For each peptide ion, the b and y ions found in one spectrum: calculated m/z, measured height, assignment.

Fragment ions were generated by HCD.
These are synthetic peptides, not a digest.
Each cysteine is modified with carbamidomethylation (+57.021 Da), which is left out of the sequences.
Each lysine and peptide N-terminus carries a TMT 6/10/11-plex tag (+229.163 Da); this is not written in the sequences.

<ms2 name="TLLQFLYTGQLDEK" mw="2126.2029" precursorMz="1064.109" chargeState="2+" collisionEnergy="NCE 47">
<peak_list>
  <Peak mz="331.2179" height="1.000" ion="b(1)"/>
  <Peak mz="376.2757" height="0.210" ion="y(1)"/>
  <Peak mz="444.3019" height="0.670" ion="b(2)"/>
  <Peak mz="505.3183" height="0.200" ion="y(2)"/>
  <Peak mz="557.3860" height="0.330" ion="b(3)"/>
  <Peak mz="620.3453" height="0.050" ion="y(3)"/>
  <Peak mz="685.4446" height="0.280" ion="b(4)"/>
  <Peak mz="733.4293" height="0.020" ion="y(4)"/>
  <Peak mz="832.5130" height="0.070" ion="b(5)"/>
  <Peak mz="945.5970" height="0.020" ion="b(6)"/>
  <Peak mz="1019.5571" height="0.010" ion="y(7)"/>
</peak_list>
</ms2>

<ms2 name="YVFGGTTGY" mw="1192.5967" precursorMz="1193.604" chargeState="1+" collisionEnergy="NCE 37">
<peak_list>
  <Peak mz="182.0812" height="0.010" ion="y(1)"/>
  <Peak mz="239.1026" height="0.010" ion="y(2)"/>
  <Peak mz="340.1503" height="0.010" ion="y(3)"/>
  <Peak mz="393.2336" height="1.000" ion="b(1)"/>
  <Peak mz="492.3019" height="0.520" ion="b(2)"/>
  <Peak mz="639.3704" height="0.170" ion="b(3)"/>
  <Peak mz="696.3918" height="0.130" ion="b(4)"/>
  <Peak mz="753.4133" height="0.100" ion="b(5)"/>
  <Peak mz="854.4610" height="0.050" ion="b(6)"/>
  <Peak mz="955.5087" height="0.010" ion="b(7)"/>
  <Peak mz="1012.5301" height="0.010" ion="b(8)"/>
</peak_list>
</ms2>

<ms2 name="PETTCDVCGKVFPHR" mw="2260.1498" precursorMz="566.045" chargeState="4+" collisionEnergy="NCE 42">
<peak_list>
  <Peak mz="175.1190" height="0.730" ion="y(1)"/>
  <Peak mz="205.1190" height="0.050" ion="y(3)++"/>
  <Peak mz="312.1779" height="0.220" ion="y(2)"/>
  <Peak mz="327.2230" height="0.020" ion="b(1)"/>
  <Peak mz="409.2306" height="0.490" ion="y(3)"/>
  <Peak mz="456.2656" height="0.880" ion="b(2)"/>
  <Peak mz="506.8163" height="0.060" ion="y(6)++"/>
  <Peak mz="535.3270" height="0.490" ion="y(7)++"/>
  <Peak mz="556.2991" height="0.220" ion="y(4)"/>
  <Peak mz="557.3132" height="0.700" ion="b(3)"/>
  <Peak mz="615.3423" height="1.000" ion="y(8)++"/>
  <Peak mz="655.3674" height="0.090" ion="y(5)"/>
  <Peak mz="658.3609" height="0.360" ion="b(4)"/>
  <Peak mz="664.8766" height="0.270" ion="y(9)++"/>
  <Peak mz="722.3901" height="0.210" ion="y(10)++"/>
  <Peak mz="802.4054" height="0.090" ion="y(11)++"/>
  <Peak mz="803.9021" height="0.040" ion="b(10)++"/>
  <Peak mz="818.3916" height="0.090" ion="b(5)"/>
  <Peak mz="933.4185" height="0.610" ion="b(6)"/>
  <Peak mz="1032.4869" height="0.050" ion="b(7)"/>
</peak_list>
</ms2>

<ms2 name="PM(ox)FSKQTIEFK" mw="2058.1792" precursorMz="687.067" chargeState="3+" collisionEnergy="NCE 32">
<peak_list>
  <Peak mz="376.2757" height="0.500" ion="y(1)"/>
  <Peak mz="523.3442" height="1.000" ion="y(2)"/>
  <Peak mz="647.8651" height="0.500" ion="b(7)++"/>
  <Peak mz="652.3867" height="1.000" ion="y(3)"/>
  <Peak mz="704.4072" height="1.000" ion="b(8)++"/>
  <Peak mz="765.4708" height="0.500" ion="y(4)"/>
  <Peak mz="768.9285" height="0.500" ion="b(9)++"/>
  <Peak mz="793.4713" height="0.500" ion="y(9)++"/>
  <Peak mz="866.5185" height="0.500" ion="y(5)"/>
</peak_list>
</ms2>

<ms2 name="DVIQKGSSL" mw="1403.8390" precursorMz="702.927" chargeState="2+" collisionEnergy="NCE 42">
<peak_list>
  <Peak mz="219.1339" height="0.020" ion="y(2)"/>
  <Peak mz="345.1971" height="1.000" ion="b(1)"/>
  <Peak mz="444.2656" height="0.690" ion="b(2)"/>
  <Peak mz="521.8367" height="0.100" ion="b(5)++"/>
  <Peak mz="550.3474" height="0.090" ion="b(6)++"/>
  <Peak mz="557.3496" height="0.450" ion="b(3)"/>
  <Peak mz="593.8635" height="0.120" ion="b(7)++"/>
  <Peak mz="637.3795" height="0.060" ion="b(8)++"/>
  <Peak mz="685.4082" height="0.340" ion="b(4)"/>
  <Peak mz="720.4453" height="0.230" ion="y(5)"/>
  <Peak mz="848.5039" height="0.200" ion="y(6)"/>
  <Peak mz="961.5880" height="0.100" ion="y(7)"/>
  <Peak mz="1060.6564" height="0.080" ion="y(8)"/>
</peak_list>
</ms2>

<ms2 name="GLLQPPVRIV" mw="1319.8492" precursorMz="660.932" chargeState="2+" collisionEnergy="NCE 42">
<peak_list>
  <Peak mz="231.1703" height="0.050" ion="y(2)"/>
  <Peak mz="287.1917" height="0.320" ion="b(1)"/>
  <Peak mz="387.2714" height="0.070" ion="y(3)"/>
  <Peak mz="400.2757" height="0.560" ion="b(2)"/>
  <Peak mz="513.3598" height="0.620" ion="b(3)"/>
  <Peak mz="545.8503" height="0.250" ion="b(8)++"/>
  <Peak mz="583.3926" height="0.060" ion="y(5)"/>
  <Peak mz="602.3924" height="0.020" ion="b(9)++"/>
  <Peak mz="641.4184" height="1.000" ion="b(4)"/>
  <Peak mz="680.4454" height="0.480" ion="y(6)"/>
  <Peak mz="738.4711" height="0.010" ion="b(5)"/>
  <Peak mz="808.5040" height="0.080" ion="y(7)"/>
  <Peak mz="921.5880" height="0.090" ion="y(8)"/>
  <Peak mz="934.5923" height="0.030" ion="b(7)"/>
  <Peak mz="1034.6721" height="0.030" ion="y(9)"/>
</peak_list>
</ms2>

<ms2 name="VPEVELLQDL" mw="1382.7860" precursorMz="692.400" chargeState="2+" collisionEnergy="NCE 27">
<peak_list>
  <Peak mz="132.1019" height="0.100" ion="y(1)"/>
  <Peak mz="247.1288" height="0.120" ion="y(2)"/>
  <Peak mz="329.2386" height="0.120" ion="b(1)"/>
  <Peak mz="375.1874" height="0.310" ion="y(3)"/>
  <Peak mz="488.2715" height="0.070" ion="y(4)"/>
  <Peak mz="555.3340" height="0.050" ion="b(3)"/>
  <Peak mz="654.4024" height="0.170" ion="b(4)"/>
  <Peak mz="783.4450" height="1.000" ion="b(5)"/>
  <Peak mz="896.5291" height="0.980" ion="b(6)"/>
  <Peak mz="1009.6131" height="0.660" ion="b(7)"/>
  <Peak mz="1137.6716" height="0.120" ion="b(8)"/>
</peak_list>
</ms2>

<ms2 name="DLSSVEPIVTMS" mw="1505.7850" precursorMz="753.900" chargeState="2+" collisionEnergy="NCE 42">
<peak_list>
  <Peak mz="237.0903" height="0.110" ion="y(2)"/>
  <Peak mz="345.1971" height="0.370" ion="b(1)"/>
  <Peak mz="458.2812" height="0.230" ion="b(2)"/>
  <Peak mz="545.3132" height="0.300" ion="b(3)"/>
  <Peak mz="632.3453" height="0.750" ion="b(4)"/>
  <Peak mz="731.4137" height="0.600" ion="b(5)"/>
  <Peak mz="860.4563" height="1.000" ion="b(6)"/>
  <Peak mz="957.5090" height="0.090" ion="b(7)"/>
</peak_list>
</ms2>

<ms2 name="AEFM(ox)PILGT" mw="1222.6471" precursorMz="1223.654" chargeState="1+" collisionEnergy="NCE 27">
<peak_list>
  <Peak mz="301.2073" height="0.060" ion="b(1)"/>
  <Peak mz="430.2499" height="0.200" ion="b(2)"/>
  <Peak mz="500.3079" height="0.120" ion="y(5)"/>
  <Peak mz="577.3184" height="0.380" ion="b(3)"/>
  <Peak mz="647.3433" height="0.040" ion="y(6)"/>
  <Peak mz="724.3537" height="1.000" ion="b(4)"/>
  <Peak mz="821.4065" height="0.050" ion="b(5)"/>
  <Peak mz="934.4905" height="0.490" ion="b(6)"/>
  <Peak mz="1047.5746" height="0.620" ion="b(7)"/>
  <Peak mz="1104.5961" height="0.240" ion="b(8)"/>
</peak_list>
</ms2>